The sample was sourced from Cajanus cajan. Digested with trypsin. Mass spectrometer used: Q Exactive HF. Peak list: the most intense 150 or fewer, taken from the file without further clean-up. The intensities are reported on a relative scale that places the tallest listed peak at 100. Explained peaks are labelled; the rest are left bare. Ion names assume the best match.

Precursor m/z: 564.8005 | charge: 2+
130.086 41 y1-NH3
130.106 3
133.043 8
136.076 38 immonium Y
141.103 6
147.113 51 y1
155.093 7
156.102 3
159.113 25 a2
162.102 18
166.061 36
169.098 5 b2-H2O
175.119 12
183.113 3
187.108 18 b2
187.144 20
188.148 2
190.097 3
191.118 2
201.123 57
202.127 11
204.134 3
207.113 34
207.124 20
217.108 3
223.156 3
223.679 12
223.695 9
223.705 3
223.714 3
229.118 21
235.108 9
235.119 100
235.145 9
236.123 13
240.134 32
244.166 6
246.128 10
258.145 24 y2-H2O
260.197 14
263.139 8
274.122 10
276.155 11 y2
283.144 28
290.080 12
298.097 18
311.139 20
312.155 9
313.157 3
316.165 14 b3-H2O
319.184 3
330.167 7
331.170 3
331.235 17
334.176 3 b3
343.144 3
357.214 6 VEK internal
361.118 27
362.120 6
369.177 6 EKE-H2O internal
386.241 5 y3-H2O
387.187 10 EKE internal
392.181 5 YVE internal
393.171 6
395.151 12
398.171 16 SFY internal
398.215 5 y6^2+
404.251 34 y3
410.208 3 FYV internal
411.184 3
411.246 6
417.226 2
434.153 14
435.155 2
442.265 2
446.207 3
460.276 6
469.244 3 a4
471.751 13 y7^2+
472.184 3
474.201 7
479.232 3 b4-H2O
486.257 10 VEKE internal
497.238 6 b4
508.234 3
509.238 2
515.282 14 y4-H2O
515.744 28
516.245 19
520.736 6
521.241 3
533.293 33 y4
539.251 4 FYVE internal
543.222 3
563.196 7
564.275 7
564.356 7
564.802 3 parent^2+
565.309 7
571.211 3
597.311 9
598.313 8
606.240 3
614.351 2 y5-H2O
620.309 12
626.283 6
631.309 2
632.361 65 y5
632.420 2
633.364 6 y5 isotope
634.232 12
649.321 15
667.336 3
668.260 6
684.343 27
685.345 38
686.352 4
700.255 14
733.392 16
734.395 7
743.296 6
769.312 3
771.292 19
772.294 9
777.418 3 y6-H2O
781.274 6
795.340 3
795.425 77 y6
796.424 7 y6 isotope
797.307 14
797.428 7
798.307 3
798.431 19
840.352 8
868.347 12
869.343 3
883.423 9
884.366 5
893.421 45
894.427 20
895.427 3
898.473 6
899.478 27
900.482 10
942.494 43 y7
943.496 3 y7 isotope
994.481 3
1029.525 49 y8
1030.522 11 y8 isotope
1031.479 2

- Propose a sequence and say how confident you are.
  VSFYVEKEK
P(correct): 0.99

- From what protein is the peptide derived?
  Sucrose-phosphatase (KK1_028793, A0A151S3W0), residues 130 to 138.

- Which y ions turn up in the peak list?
  y1, y2, y3, y4, y5, y6, y7 and y8.